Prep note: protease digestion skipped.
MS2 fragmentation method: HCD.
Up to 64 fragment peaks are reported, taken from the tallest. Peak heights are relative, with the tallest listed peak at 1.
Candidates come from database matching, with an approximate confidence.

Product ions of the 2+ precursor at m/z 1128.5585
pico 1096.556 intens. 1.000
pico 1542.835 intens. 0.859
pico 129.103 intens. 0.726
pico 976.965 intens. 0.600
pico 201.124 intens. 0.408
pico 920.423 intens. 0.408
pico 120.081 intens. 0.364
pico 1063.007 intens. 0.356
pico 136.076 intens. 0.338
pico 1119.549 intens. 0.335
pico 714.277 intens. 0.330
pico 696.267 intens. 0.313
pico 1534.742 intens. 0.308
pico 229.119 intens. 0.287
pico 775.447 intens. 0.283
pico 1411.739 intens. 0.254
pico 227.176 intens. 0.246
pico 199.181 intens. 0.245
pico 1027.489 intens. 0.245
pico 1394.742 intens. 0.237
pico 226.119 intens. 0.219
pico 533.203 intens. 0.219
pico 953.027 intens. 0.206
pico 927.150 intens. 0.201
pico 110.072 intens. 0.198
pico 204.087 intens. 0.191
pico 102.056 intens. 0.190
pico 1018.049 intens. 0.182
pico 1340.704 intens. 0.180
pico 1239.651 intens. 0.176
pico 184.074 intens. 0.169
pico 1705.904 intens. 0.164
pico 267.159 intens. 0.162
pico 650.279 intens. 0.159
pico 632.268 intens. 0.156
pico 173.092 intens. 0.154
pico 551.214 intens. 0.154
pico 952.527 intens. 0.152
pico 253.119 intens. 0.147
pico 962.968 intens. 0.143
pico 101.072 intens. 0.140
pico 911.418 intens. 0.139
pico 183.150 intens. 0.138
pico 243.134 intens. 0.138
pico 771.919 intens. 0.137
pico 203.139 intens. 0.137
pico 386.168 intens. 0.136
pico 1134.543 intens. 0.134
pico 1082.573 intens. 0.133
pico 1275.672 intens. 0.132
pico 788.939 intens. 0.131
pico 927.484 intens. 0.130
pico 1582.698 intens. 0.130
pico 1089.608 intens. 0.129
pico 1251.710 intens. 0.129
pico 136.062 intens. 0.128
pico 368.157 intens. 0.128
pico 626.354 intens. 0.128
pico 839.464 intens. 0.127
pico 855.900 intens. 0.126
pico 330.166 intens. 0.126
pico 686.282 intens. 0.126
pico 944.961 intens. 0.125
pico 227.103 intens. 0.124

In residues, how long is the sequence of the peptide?
Residues: 21.

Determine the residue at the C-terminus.
Leucine or isoleucine, i.e. L/I.

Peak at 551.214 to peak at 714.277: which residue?
The residue mass of tyrosine (Y) is 163.063, which matches the gap of 163.063.

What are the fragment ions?
imm Q at 101.072; imm E at 102.056; imm Y at 136.076; b3-H2O at 184.074; y2 at 203.139; b5-H2O at 386.168; b6-H2O at 533.203; b6 at 551.214; b7-CH4SO at 650.279; a7 at 686.282; b7-H2O at 696.267; b7 at 714.277; y14^2 at 771.919; b16^2 at 855.900; b17-H2O^2 at 911.418; b17^2 at 920.423; b18^2 at 976.965; b19^2 at 1027.489; b20^2 at 1063.007; y9 at 1089.608; p-CH4SO^2 at 1096.556; p-H2O^2 at 1119.549; y11 at 1275.672; y14 at 1542.835; b15 at 1582.698; y15 at 1705.904

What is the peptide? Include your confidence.
  SGGTTM(ox)YPGIADRMQKEITAL - 99%

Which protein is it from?
Actin, cytoplasmic 2 (Actg1, P63260), residues 300 to 320; it is shared, with other genes numbering 6.

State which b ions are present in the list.
b6, b7, b15, b16, b17, b18, b19 and b20.